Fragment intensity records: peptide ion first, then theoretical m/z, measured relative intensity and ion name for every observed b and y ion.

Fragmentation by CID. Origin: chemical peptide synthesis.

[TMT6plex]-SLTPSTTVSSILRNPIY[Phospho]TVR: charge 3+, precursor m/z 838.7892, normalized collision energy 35
[274.187,4] <y2>
[309.636,3] <y4²⁺>
[317.202,11] <b1>
[366.178,3] <y5²⁺>
[375.235,11] <y3>
[414.704,5] <y6²⁺>
[430.286,17] <b2>
[471.726,2] <y7²⁺>
[531.334,40] <b3>
[549.776,10] <y8²⁺>
[606.318,14] <y9²⁺>
[618.265,20] <y4>
[628.387,6] <b4>
[662.860,11] <y10²⁺>
[706.377,11] <y11²⁺>
[715.419,16] <b5>
[731.349,17] <y5>
[749.893,34] <y12²⁺>
[786.962,100] <b13²⁺>
[799.427,58] <y13²⁺>
[816.466,25] <b6>
[828.402,54] <y6>
[843.983,21] <b14²⁺>
[849.951,6] <y14²⁺>
[892.509,14] <b15²⁺>
[900.474,13] <y15²⁺>
[917.514,17] <b7>
[942.444,43] <y7>
[943.990,32] <y16²⁺>
[949.051,34] <b16²⁺>
[992.517,64] <y17²⁺>
[1016.583,16] <b8>
[1043.041,27] <y18²⁺>
[1070.566,40] <b17²⁺>
[1098.546,9] <y8>
[1099.583,16] <y19²⁺>
[1103.615,19] <b9>
[1121.090,12] <b18²⁺>
[1170.624,39] <b19²⁺>
[1190.647,6] <b10>
[1211.630,7] <y9>
[1303.731,7] <b11>
[1324.714,2] <y10>
[1411.746,2] <y11>
[1416.815,4] <b12>
[1498.778,2] <y12>

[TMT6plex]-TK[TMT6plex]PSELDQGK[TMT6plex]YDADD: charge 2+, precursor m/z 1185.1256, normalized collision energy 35
[684.828,2] <y10²⁺>
[688.476,14] <b2>
[872.561,4] <b4>
[886.530,10] <b10²⁺>
[955.457,3] <y6>
[968.061,13] <b11²⁺>
[1001.603,7] <b5>
[1012.478,5] <y7>
[1020.020,5] <y14²⁺>
[1025.575,79] <b12²⁺>
[1061.093,15] <b13²⁺>
[1114.687,4] <b6>
[1118.607,100] <b14²⁺>
[1140.537,19] <y8>
[1229.714,58] <b7>
[1255.564,3] <y9>
[1357.773,5] <b8>
[1368.648,5] <y10>
[1414.794,2] <b9>
[1497.691,2] <y11>
[1584.723,1] <y12>
[1681.775,21] <y13>

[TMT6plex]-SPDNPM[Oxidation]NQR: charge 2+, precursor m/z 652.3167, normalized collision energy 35
[303.178,1] <y2>
[317.202,16] <b1>
[417.220,1] <y3>
[494.219,2] <y8²⁺>
[529.282,100] <b3>
[661.309,4] <y5>
[775.352,69] <y6>
[887.413,2] <b6>
[987.431,18] <y8>
[1001.456,1] <b7>
[1129.515,2] <b8>

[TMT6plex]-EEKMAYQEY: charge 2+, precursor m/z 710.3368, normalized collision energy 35
[311.124,6] <y2>
[439.182,9] <y3>
[491.249,6] <b6²⁺>
[555.279,12] <b7²⁺>
[602.246,16] <y4>
[616.350,9] <b3>
[619.800,100] <b8²⁺>
[673.283,5] <y5>
[747.391,8] <b4>
[804.323,5] <y6>
[818.428,20] <b5>
[981.491,27] <b6>
[1109.550,25] <b7>

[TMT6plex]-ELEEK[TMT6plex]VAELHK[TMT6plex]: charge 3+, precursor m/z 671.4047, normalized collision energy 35
[257.171,2] <y2²⁺>
[313.713,3] <y3²⁺>
[359.213,16] <b1>
[376.276,38] <y1>
[378.234,1] <y4²⁺>
[413.753,7] <y5²⁺>
[463.287,2] <y6²⁺>
[472.297,10] <b2>
[513.335,44] <y2>
[544.324,33] <b5²⁺>
[593.858,33] <b6²⁺>
[601.339,17] <b3>
[626.419,34] <y3>
[629.376,42] <b7²⁺>
[641.916,33] <y7²⁺>
[693.898,100] <b8²⁺>
[706.437,21] <y8²⁺>
[730.382,14] <b4>
[750.440,70] <b9²⁺>
[755.461,16] <y4>
[770.959,11] <y9²⁺>
[818.969,30] <b10²⁺>
[826.498,24] <y5>
[827.501,50] <y10²⁺>
[925.567,9] <y6>
[1087.640,2] <b5>
[1186.708,7] <b6>
[1257.745,2] <b7>
[1386.788,3] <b8>
[1499.872,3] <b9>

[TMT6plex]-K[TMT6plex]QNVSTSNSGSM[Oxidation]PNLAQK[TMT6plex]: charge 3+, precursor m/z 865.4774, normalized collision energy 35
[376.276,15] <y1>
[415.268,5] <b3²⁺>
[450.279,15] <y6²⁺>
[464.803,10] <b4²⁺>
[504.334,20] <y2>
[508.319,5] <b5²⁺>
[558.843,10] <b6²⁺>
[575.371,35] <y3>
[602.359,10] <b7²⁺>
[659.380,20] <b8²⁺>
[688.456,15] <y4>
[702.896,15] <b9²⁺>
[731.407,15] <b10²⁺>
[774.923,30] <b11²⁺>
[802.498,15] <y5>
[829.530,5] <b3>
[833.917,40] <y14²⁺>
[848.440,70] <b12²⁺>
[899.551,100] <y6>
[928.598,5] <b4>
[1010.530,25] <b15²⁺>
[1015.630,5] <b5>
[1046.587,25] <y7>
[1110.078,10] <b17²⁺>
[1116.678,5] <b6>
[1190.640,5] <y9>
[1317.753,5] <b8>
[1695.874,5] <b12>

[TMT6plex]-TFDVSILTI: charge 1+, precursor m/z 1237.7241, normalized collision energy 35
[478.286,3] <b2>
[593.313,47] <b3>
[692.382,24] <b4>
[779.414,41] <b5>
[892.498,60] <b6>
[1005.582,100] <b7>
[1106.630,45] <b8>

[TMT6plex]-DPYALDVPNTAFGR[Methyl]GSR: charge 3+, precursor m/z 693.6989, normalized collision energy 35
[273.659,3] <y5²⁺>
[319.172,1] <y3>
[345.197,15] <b1>
[433.236,1] <y8²⁺>
[490.257,1] <y9²⁺>
[538.783,7] <y10²⁺>
[588.318,100] <y11²⁺>
[605.313,4] <b3>
[645.831,2] <y12²⁺>
[676.350,10] <b4>
[702.373,1] <y13²⁺>
[737.892,2] <y14²⁺>
[789.434,3] <b5>
[819.423,1] <y15²⁺>
[867.950,57] <y16²⁺>
[904.461,66] <b6>
[952.989,3] <b16²⁺>
[1003.530,10] <b7>
[1076.560,2] <y10>
[1175.628,1] <y11>

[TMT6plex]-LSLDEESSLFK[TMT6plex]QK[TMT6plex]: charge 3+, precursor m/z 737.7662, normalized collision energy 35
[343.254,17] <b1>
[376.276,21] <y1>
[430.286,12] <b2>
[431.300,12] <y3²⁺>
[504.334,42] <y2>
[543.370,8] <b3>
[561.376,15] <y5²⁺>
[604.892,12] <y6²⁺>
[648.408,52] <y7²⁺>
[658.397,73] <b4>
[712.929,35] <y8²⁺>
[777.451,100] <y9²⁺>
[787.440,19] <b5>
[834.964,15] <y10²⁺>
[854.482,29] <b11²⁺>
[861.592,19] <y3>
[891.506,12] <y11²⁺>
[916.482,19] <b6>
[918.511,31] <b12²⁺>
[935.022,85] <y12²⁺>
[1003.515,6] <b7>
[1008.661,17] <y4>
[1090.547,6] <b8>
[1121.745,4] <y5>
[1203.631,4] <b9>
[1295.809,4] <y7>
[1350.699,4] <b10>